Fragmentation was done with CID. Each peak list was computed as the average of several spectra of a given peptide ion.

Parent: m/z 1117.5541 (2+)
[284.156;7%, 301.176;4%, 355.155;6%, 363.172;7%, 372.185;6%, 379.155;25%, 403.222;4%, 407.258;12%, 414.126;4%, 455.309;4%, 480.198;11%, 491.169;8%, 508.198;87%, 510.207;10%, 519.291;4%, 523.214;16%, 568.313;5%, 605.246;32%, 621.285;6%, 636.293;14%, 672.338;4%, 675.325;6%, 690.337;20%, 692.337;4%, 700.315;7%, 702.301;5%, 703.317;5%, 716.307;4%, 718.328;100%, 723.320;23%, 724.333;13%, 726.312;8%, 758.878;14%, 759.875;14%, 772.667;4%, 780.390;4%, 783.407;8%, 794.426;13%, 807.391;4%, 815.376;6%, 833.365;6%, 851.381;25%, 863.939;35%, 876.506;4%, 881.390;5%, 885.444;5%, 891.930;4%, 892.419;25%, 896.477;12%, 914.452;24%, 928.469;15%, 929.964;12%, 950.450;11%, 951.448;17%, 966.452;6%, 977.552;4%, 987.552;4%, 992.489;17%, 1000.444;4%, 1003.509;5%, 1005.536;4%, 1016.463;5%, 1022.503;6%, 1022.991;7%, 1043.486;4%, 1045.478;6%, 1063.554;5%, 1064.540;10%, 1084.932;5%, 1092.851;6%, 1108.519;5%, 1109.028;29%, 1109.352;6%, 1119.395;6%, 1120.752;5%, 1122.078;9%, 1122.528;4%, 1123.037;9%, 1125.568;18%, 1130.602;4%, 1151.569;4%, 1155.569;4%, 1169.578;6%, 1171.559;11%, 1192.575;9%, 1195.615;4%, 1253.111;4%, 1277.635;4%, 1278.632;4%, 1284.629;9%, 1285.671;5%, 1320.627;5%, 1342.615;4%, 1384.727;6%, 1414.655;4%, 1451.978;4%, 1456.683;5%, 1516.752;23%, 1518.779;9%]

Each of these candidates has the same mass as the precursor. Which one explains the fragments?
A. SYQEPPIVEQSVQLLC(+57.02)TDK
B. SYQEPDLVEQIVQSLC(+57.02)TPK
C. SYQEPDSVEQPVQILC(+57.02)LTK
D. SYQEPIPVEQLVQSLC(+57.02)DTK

It is D, SYQEPIPVEQLVQSLC(+57.02)DTK. Number of matched b and y ions: 15 for A, 7 for B, 6 for C and 21 for D.

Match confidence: confident
Assigned peaks:
355.155 → int. QEP
379.155 → b3
407.258 → int. PIPV
480.198 → a4
491.169 → b4-NH3
508.198 → b4
523.214 → y4
605.246 → b5
636.293 → y5
690.337 → a6
700.315 → b6-H2O
718.328 → b6
723.320 → y6
724.333 → y6 13C
758.878 → y13++
815.376 → b7
833.365 → y7-H2O
851.381 → y7
863.939 → y15++
914.452 → b8
928.469 → y16++
950.450 → y8
992.489 → y17++
1043.486 → b9
1063.554 → y9
1108.519 → precursor-H2O++
1109.028 → precursor-NH3++
1171.559 → b10
1284.629 → b11
1320.627 → y11
1516.752 → y13